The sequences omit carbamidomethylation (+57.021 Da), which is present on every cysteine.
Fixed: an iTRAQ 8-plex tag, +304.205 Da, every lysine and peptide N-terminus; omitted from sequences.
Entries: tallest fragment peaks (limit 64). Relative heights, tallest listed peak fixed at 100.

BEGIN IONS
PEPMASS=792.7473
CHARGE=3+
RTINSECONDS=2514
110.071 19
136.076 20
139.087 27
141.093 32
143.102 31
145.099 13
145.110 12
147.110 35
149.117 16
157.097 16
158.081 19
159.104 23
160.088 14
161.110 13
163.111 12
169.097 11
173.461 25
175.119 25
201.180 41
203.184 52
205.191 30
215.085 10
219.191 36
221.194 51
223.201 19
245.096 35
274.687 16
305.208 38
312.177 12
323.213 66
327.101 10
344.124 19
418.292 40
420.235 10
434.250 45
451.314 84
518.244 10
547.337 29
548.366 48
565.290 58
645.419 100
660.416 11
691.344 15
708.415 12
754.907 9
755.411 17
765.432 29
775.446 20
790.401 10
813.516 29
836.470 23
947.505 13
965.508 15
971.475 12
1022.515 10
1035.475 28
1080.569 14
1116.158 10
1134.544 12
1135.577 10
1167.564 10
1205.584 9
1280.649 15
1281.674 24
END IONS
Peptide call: EMPEPM[Oxidation]VATEQPAPPK
Match confidence: 0.55
Other contenders: EMP[Oxidation]EPMVATEQPAPPK 0.20; EMPEP[Oxidation]MVATEQPAPPK 0.20
Assignments (top candidate):
y1: 451.314
y2: 548.366
y2++: 274.687
y3: 645.419
y3++: 323.213
y5: 813.516
b1: 434.250
b2: 565.290
b6: 1035.475
b7: 1134.544
b8: 1205.584
b6-CH4SO: 971.475

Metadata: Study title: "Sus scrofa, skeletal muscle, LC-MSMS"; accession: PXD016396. The sample was sourced from Sus scrofa domesticus. Weaned piglets were fed a control diet (1.31% lysine), a lysine-deficient diet (0.83%), or a lysine-deficient diet followed by rescue with the control level, to test whether satellite cells and the mTORC1 pathway mediate lysine-driven muscle growth. Longissimus dorsi muscle from day 28 was analysed by 8-plex iTRAQ proteomics, with the three diet groups multiplexed in each run. Experimental condition: run type: fraction series; strain: Duroc x Landrace x Large White crossbred; material: longissimus dorsi skeletal muscle; multiplexed diets: control (1.31% lysine), lysine deficiency (0.83% lysine), lysine rescue, pooled reference; fraction: 8. Peptides were produced with trypsin as the protease. MS/MS on Orbitrap Fusion, fragmentation by HCD.